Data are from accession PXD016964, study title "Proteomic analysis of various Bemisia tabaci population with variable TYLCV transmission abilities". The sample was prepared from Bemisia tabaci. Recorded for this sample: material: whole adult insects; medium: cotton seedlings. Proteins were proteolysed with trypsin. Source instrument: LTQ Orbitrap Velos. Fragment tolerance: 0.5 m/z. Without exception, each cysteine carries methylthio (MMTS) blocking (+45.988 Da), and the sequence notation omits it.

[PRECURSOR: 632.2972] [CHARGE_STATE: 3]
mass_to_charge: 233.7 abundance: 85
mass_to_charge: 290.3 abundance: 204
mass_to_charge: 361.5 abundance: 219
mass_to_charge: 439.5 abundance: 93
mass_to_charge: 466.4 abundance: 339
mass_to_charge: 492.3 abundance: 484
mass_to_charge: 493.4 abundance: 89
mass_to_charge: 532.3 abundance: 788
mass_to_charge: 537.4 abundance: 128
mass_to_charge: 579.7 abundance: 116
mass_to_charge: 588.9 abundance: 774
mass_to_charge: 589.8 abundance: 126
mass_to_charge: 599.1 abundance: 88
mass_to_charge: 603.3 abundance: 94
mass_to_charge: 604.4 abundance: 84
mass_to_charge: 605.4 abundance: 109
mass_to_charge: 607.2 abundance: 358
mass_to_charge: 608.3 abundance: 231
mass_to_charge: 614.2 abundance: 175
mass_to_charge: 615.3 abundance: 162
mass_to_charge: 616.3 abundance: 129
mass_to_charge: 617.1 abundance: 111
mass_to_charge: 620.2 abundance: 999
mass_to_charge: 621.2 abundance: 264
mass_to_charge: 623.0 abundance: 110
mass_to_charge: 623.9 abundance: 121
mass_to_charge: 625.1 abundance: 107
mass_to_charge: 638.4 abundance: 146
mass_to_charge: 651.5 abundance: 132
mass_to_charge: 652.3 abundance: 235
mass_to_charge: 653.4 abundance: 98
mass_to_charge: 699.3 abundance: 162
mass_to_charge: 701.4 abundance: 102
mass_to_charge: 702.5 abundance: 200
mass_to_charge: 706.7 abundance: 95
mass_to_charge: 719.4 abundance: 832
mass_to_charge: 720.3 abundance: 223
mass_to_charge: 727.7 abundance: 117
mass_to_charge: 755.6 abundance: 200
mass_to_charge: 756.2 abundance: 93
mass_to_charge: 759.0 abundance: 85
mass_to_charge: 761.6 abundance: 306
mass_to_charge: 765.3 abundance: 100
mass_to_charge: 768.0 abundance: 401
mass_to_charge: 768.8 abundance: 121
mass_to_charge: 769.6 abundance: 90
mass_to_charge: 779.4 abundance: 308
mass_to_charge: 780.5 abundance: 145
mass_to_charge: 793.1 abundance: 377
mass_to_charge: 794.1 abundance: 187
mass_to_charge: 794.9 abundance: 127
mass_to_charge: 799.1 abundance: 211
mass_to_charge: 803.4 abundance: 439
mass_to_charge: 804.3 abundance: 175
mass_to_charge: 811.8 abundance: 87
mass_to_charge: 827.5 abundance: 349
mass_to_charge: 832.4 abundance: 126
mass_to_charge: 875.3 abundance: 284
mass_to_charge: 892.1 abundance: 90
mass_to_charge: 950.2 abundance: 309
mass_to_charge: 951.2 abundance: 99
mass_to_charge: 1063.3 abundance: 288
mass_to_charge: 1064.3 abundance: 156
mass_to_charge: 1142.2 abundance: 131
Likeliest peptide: CM[+15.9949]QTVPVELLVQMAN[+0.9840]R
Conf.: high, 95%
Modified residues: oxidation on M2 and deamidation on N15
Calculated mass: 1893.8821 Da
Bond coverage: 7 of 15
Protein: Carboxylic ester hydrolase (BEMITA_LOCUS12738, A0A9P0ALL6)
Protein positions: 273-288
Organism: Bemisia tabaci
Precursor neutral mass: 1893.870 Da
Residues the ladder does not order: C1-E8, N15-R16
What each peak is: y2 = 290.3 | y4 = 492.3 | y4 isotope = 493.4 | b9++ = 532.3 | b10++ = 588.9 | y5-NH3 = 603.3 | b5-H2O = 607.2 | y5 = 620.2 | y5 isotope = 621.2 | b11++ = 638.4 | y6-H2O = 701.4 | b12++ = 702.5 | y6 = 719.4 | y6 isotope = 720.3 | b13-H2O++ = 759.0 | b13++ = 768.0 | b14++ = 803.4 | y7 = 832.4 | b8 = 950.2 | b8 isotope = 951.2 | b9 = 1063.3 | b9 isotope = 1064.3